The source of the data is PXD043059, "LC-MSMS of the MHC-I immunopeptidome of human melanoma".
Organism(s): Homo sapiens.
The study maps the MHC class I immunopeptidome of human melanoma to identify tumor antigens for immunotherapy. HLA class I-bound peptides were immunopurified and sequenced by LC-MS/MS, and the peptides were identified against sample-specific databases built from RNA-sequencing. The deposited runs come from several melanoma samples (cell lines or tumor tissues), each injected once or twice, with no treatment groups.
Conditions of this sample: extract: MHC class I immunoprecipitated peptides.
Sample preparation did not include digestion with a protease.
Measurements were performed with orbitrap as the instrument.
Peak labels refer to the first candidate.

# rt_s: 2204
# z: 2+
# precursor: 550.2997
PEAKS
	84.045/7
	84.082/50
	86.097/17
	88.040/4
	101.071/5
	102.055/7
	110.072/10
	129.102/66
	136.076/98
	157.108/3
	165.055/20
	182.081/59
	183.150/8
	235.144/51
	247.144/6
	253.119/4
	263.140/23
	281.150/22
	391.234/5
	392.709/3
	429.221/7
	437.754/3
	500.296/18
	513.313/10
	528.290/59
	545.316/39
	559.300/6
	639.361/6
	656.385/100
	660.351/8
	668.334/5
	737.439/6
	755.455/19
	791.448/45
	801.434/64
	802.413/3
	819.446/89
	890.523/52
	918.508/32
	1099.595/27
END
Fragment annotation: immonium Q-NH3 (84.045); immonium K-NH3 (84.082); immonium Q (101.071); immonium Y (136.076); y1 (182.081); y2-H2O (263.140); y2 (281.150); internal-VKY (391.234); b4 (429.221); a5 (500.296); b5 (528.290); b6-NH3 (639.361); b6 (656.385); a7 (791.448); b7-H2O (801.434); b7 (819.446); precursor (1099.595)
Top hit: RGQSVKYVY - secure
Chemical formula: C50H78N14O14
Monoisotopic mass: 1098.5822 Da
Mass error: +2.4 ppm
Intensity explained: 64%
From protein: RAB6A-GEF complex partner protein 2 (RGP1, Q92546)
Position in protein: 128-136
Protein's organism: Homo sapiens